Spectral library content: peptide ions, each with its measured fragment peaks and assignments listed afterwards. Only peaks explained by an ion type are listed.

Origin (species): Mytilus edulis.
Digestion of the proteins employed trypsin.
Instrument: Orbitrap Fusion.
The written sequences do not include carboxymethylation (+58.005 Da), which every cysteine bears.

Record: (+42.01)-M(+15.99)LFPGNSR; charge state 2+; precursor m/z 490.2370
```
120.08 : 4 = imm F
162.06 : 4 = a1
175.12 : 4 = y1
190.05 : 100 = b1
233.17 : 9 = int(LF-CO)
239.14 : 1 = b2-CH4SO
245.13 : 1 = y2-NH3
261.16 : 1 = int(LF)
262.15 : 2 = y2
265.64 : 12 = y5 2+
269.13 : 3 = int(PGN)
275.14 : 3 = a2
303.14 : 25 = b2
339.18 : 1 = y6 2+
356.16 : 3 = int(PGNS)
358.21 : 2 = int(LFP)
359.17 : 2 = y3-NH3
433.22 : 7 = y4
512.26 : 3 = y5-H2O
513.25 : 10 = y5-NH3
530.27 : 98 = y5
659.33 : 1 = y6-H2O
660.32 : 3 = y6-NH3
677.34 : 18 = y6
773.40 : 1 = y7-NH3
790.42 : 30 = y7
```
Confidence: 99%